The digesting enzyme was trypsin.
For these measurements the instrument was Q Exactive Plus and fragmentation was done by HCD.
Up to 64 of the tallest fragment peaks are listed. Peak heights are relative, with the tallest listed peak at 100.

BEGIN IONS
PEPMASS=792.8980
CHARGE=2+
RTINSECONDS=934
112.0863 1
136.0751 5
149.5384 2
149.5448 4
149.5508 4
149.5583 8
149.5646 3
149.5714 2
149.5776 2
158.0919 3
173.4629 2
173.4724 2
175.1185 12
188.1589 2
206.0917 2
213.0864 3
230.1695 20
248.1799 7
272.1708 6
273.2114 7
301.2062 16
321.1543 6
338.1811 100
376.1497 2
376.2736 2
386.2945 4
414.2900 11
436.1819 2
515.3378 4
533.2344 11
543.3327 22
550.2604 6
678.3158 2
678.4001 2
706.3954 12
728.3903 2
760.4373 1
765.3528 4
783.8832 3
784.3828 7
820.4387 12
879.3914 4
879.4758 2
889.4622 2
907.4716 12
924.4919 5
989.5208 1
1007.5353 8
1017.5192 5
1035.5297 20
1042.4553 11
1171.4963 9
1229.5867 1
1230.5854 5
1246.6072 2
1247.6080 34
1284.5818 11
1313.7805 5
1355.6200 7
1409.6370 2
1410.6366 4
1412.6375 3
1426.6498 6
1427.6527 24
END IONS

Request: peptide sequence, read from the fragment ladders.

With m/z 792.8980 and charge 2+, the precursor has a neutral mass of 1583.781 Da.

Starting from water plus a proton (19.018), the y series reads from the C-terminus:
y1 175.1185: +156.1007 = R
y2 338.1811: +163.0626 = Y
y4 550.2604: +212.0793 = possibly D + P
y5 678.3158: +128.0554 = Q
y6 765.3528: +87.0370 = S
y7 879.3914: +114.0386 = N
y8 1042.4553: +163.0639 = Y
y9 1171.4963: +129.0410 = E
y10 1284.5818: +113.0855 = L/I
From the last y ion up to MH+: 300.21 = A with the terminal +229.16

b fragments, read from the N-terminus, starting with one proton (1.007):
b1 301.2062: +300.1989 = A with the terminal +229.16
b2 414.2900: +113.0838 = L/I
b3 543.3327: +129.0427 = E
b4 706.3954: +163.0627 = Y
b5 820.4387: +114.0433 = N
b6 907.4716: +87.0329 = S
b7 1035.5297: +128.0581 = Q
b9 1247.6080: +212.0783 = possibly D + P
Going from the last b ion to the whole peptide (MH+ minus water): 319.17 = possibly R + Y

Partial sequence: [TMT6plex]-ALEYNSQ[212.0783 Da]YR. L stands for leucine or isoleucine, which have the same mass.

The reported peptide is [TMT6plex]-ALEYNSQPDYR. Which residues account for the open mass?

PD weighs 212.080, for the gap of 212.0783.
The whole peptide comes to 1583.778 Da, against 1583.781 measured.

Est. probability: 0.99
Explained peaks: {"immonium R-NH3": 112.09, "immonium Y": 136.08, "y1-NH3": 158.09, "y1": 175.12, "PD internal": 213.09, "cleaved tag": 230.17, "a1": 273.21, "b1": 301.21, "y2-NH3": 321.15, "y2": 338.18, "PDY internal": 376.15, "a2": 386.29, "b2": 414.29, "y3-NH3": 436.18, "a3": 515.34, "y4-NH3": 533.23, "b3": 543.33, "y4": 550.26, "y5": 678.32, "a4": 678.40, "b4": 706.40, "y6": 765.35, "p-H2O++": 783.88, "p-NH3++": 784.38, "b5": 820.44, "y7": 879.39, "a6": 879.48, "b6-H2O": 889.46, "b6": 907.47, "a7": 1007.54, "b7-H2O": 1017.52, "b7": 1035.53, "y8": 1042.46, "y9": 1171.50, "b9-H2O": 1229.59, "b9-NH3": 1230.59, "b9": 1247.61, "y10": 1284.58}